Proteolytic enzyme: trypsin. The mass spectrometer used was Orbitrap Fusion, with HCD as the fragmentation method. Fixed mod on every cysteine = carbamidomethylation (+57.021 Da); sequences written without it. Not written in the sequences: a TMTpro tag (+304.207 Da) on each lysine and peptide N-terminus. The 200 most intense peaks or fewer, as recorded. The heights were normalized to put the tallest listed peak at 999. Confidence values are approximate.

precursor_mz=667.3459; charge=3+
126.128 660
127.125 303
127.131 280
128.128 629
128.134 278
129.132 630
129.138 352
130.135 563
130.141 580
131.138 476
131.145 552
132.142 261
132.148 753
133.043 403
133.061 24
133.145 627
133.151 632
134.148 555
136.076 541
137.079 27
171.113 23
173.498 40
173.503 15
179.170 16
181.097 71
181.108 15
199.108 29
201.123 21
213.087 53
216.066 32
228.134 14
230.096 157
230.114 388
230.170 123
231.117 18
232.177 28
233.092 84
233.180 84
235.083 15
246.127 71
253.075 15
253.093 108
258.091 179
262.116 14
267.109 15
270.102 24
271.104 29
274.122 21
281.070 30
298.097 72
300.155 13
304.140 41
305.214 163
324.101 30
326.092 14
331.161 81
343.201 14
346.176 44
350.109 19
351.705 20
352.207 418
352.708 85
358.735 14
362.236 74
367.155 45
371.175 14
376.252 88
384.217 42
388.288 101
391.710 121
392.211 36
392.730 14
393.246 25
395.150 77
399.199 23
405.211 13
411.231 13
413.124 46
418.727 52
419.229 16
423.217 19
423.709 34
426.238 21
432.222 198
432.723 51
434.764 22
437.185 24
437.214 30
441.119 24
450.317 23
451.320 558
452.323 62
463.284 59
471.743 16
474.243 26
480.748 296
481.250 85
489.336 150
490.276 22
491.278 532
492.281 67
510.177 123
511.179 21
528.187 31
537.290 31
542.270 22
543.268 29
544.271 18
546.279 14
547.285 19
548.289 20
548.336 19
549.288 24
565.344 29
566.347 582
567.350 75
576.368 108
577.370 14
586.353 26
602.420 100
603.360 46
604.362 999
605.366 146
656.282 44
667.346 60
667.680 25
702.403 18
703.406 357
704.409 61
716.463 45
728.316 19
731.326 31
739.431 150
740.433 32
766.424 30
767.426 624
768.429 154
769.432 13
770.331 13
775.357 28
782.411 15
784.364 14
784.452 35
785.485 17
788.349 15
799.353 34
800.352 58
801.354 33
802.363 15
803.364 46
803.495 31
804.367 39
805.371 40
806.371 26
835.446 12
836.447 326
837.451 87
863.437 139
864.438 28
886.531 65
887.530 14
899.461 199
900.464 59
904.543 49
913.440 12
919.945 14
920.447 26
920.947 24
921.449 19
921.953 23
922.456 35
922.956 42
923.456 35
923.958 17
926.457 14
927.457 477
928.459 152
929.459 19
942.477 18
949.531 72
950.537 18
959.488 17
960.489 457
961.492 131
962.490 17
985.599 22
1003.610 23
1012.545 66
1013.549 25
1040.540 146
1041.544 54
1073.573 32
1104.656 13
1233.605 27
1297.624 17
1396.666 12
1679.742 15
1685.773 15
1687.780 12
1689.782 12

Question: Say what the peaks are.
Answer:
y1: 451.320
y2: 566.347
y3: 703.406
y3^2+: 352.207
y4: 863.437
y4^2+: 432.222
y5: 960.489
y5^2+: 480.748
y6: 1073.573
y6^2+: 537.290
y7: 1233.605
y8: 1396.666
b1: 362.236
b2: 491.278
b3: 604.362
b4: 767.426
b5: 927.457
b6: 1040.540
b8: 1297.624
b10^2+: 775.357
y2-H2O: 548.336
y3-H2O^2+: 343.201
y4-H2O^2+: 423.217
y4-NH3^2+: 423.709
y5-H2O: 942.477
y5-H2O^2+: 471.743
b3-H2O: 586.353
a2: 463.284
a3: 576.368
a4: 739.431
a5: 899.461
a6: 1012.545
p^3+: 667.346
PC-CO internal: 230.096
CL-CO internal: 246.127
HD internal: 253.093
PC internal: 258.091
CH-CO internal: 270.102
CL internal: 274.122
CH internal: 298.097
YC internal: 324.101
CLP internal: 371.175
PCH internal: 395.150
CHD internal: 413.124
LYC internal: 437.185
PCHD internal: 510.177
immonium C(cam): 133.043
immonium Y: 136.076
intact tag: 305.214
reporter ion: 126.128
reporter ion: 127.125
reporter ion: 127.131
reporter ion: 128.128
reporter ion: 128.134
reporter ion: 129.132
reporter ion: 129.138
reporter ion: 130.135
reporter ion: 130.141
reporter ion: 131.138
reporter ion: 131.145
reporter ion: 132.142
reporter ion: 132.148
reporter ion: 133.145
reporter ion: 133.151
reporter ion: 134.148
immonium Y iso1: 137.079
y3^2+ iso1: 352.708
y4^2+ iso1: 432.723
y1 iso1: 452.323
y5^2+ iso1: 481.250
b2 iso1: 492.281
PCHD internal iso1: 511.179
y2 iso1: 567.350
a3 iso1: 577.370
b3 iso1: 605.366
p^3+ iso1: 667.680
y3 iso1: 704.409
a4 iso1: 740.433
b4 iso1: 768.429
b4 iso2: 769.432
y4 iso1: 864.438
a5 iso1: 900.464
b5 iso1: 928.459
b5 iso2: 929.459
y5 iso1: 961.492
y5 iso2: 962.490
a6 iso1: 1013.549
b6 iso1: 1041.544

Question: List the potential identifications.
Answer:
1. GELYCLPCHDK, secure

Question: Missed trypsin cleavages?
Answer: None were missed.